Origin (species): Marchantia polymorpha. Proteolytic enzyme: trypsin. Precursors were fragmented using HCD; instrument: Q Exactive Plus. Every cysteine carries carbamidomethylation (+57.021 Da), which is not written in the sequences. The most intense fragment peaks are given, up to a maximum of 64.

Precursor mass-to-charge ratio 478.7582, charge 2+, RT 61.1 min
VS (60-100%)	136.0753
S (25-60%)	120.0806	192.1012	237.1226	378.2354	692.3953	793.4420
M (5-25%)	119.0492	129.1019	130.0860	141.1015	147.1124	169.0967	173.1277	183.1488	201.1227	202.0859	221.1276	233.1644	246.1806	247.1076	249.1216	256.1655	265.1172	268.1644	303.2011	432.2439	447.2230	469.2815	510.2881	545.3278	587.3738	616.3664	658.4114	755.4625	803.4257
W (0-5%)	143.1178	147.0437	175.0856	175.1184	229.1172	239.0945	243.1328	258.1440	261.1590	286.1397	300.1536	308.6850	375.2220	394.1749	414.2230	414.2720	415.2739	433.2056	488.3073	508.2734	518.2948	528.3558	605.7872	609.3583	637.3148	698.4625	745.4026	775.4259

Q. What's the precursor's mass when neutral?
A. First m/z − 1.00728, then × 2: 955.502 Da.

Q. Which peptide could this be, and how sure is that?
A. YTFIEGVK (prob. 0.99)

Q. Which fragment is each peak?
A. y1 147.1124 | y2 246.1806 | y3 303.2011 | y4 432.2439 | y5 545.3278 | y6 692.3953 | y7 793.4420 | b2 265.1172 | y1-18 129.1019 | y1-17 130.0860 | y7-18 775.4259 | b2-18 247.1076 | b3-18 394.1749 | a2 237.1226 | internal TF-28 221.1276 | internal FI-28 233.1644 | internal IE 243.1328 | internal TF 249.1216 | internal FI 261.1590 | internal EGV 286.1397 | internal IEG 300.1536 | internal FIEG 447.2230 | imm F 120.0806 | imm Y 136.0753

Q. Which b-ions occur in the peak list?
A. b2.

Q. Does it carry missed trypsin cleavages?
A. None.